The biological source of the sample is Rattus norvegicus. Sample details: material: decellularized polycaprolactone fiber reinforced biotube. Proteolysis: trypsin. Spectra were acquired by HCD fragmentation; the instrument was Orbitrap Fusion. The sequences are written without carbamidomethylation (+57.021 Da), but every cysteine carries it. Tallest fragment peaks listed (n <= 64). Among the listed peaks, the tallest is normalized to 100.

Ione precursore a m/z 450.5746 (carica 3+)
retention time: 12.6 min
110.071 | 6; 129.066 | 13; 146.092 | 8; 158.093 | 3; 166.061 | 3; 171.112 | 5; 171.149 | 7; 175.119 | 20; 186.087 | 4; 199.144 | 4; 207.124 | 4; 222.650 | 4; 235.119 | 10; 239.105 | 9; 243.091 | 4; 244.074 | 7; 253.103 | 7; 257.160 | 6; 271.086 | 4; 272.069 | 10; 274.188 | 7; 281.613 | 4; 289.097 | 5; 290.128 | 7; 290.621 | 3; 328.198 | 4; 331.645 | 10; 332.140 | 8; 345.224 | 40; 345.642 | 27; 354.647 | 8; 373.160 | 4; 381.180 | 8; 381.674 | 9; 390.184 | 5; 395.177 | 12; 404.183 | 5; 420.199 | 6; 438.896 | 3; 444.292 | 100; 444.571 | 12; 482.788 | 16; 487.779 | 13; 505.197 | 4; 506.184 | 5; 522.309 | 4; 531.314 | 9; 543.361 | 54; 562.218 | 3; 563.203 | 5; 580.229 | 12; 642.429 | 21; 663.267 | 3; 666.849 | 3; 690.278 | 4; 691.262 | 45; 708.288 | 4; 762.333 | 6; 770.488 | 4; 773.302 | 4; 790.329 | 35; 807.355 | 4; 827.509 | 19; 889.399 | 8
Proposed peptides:
1) QCPHGQVVVAVR (firm)
Modified residues: only the fixed ones
Monoisotopic mass: 1348.7034 Da
Error: -1.0 ppm
Matched intensity: 81%
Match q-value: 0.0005
Source protein: Dermatopontin (Predicted), isoform CRA_a (Dpt, A0A096MJF1)
Specificity: one end was not made by the enzyme
Assignments: 175.119 y1+; 274.188 y2+; 345.224 y3+; 444.292 y4+; 222.650 y4++; 543.361 y5+; 642.429 y6+; 770.488 y7+; 827.509 y8+; 482.788 y9++; 531.314 y10++; 289.097 b2+; 580.229 b5+; 290.621 b5++; 708.288 b6+; 354.647 b6++; 807.355 b7+; 404.183 b7++; 158.093 y1-NH3+; 257.160 y2-NH3+; 328.198 y3-NH3+; 271.086 b2-H2O+; 272.069 b2-NH3+; 505.197 b4-H2O+; 506.184 b4-NH3+; 253.103 b4-H2O++; 562.218 b5-H2O+; 563.203 b5-NH3+; 281.613 b5-H2O++; 690.278 b6-H2O+; 691.262 b6-NH3+; 345.642 b6-H2O++; 790.329 b7-NH3+; 395.177 b7-H2O++; 889.399 b8-NH3+; 444.571 precursor-H2O+++; 171.112 internal VA; 171.149 internal VV-CO; 186.087 internal GQ; 199.144 internal VV; 207.124 internal PH-CO; 235.119 internal PH; 420.199 internal PHGQ; 110.071 imm. H